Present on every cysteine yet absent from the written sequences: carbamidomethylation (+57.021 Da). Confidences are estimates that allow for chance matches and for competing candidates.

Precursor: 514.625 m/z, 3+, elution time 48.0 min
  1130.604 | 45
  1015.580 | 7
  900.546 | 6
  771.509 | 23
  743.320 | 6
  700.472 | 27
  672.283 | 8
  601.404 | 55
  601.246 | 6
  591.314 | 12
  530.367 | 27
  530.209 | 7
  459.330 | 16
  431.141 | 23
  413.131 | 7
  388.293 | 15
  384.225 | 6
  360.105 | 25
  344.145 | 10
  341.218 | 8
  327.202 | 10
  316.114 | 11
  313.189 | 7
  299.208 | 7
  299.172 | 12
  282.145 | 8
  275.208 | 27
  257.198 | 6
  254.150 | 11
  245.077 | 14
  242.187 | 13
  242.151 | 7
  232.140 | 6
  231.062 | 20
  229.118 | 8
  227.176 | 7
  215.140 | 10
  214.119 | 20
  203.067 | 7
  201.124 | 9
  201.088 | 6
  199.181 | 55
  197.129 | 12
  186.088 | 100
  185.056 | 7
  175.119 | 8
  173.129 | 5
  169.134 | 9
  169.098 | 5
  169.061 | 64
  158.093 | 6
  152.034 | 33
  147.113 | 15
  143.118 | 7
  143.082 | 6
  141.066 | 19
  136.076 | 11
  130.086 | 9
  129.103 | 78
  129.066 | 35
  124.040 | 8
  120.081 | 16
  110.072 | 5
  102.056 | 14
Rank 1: GQLIDDEAVAAALKK, very strong, 99%
PTMs: none
Elemental formula: C67H116N18O23
Calculated mass: 1540.8461 Da
Source protein: Glycerate dehydrogenase (HMPREF9195_02296, A0AA87TE26)
Residues: 238-252
Precursor neutral mass: 1540.853 Da
Peaks accounted for:
102.056  immonium E
129.103  y1-H2O
130.086  y1-NH3
143.082  internal-AA
147.113  y1
158.093  a2
169.061  b2-NH3
186.088  b2
199.181  internal-LI-CO
201.088  internal-EA
201.124  internal-ID-CO
203.067  internal-DD-CO
214.119  internal-AAA
227.176  internal-LI
229.118  internal-ID
231.062  internal-DD
242.151  internal-QL
242.187  internal-LK
245.077  internal-DE
257.198  y2-H2O
275.208  y2
282.145  b3-NH3
299.172  b3
313.189  internal-AVAA
316.114  internal-DEA
327.202  internal-AAAL
344.145  internal-IDD
360.105  internal-DDE
388.293  y3
431.141  internal-DDEA
459.330  y4
530.367  y5
601.404  y6
700.472  y7
771.509  y8
900.546  y9
1015.580  y10
1130.604  y11

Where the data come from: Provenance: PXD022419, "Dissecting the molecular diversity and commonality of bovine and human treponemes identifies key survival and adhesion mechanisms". Sample conditions: material: cell pellet. Digestion: trypsin. The instrument used was Q Exactive.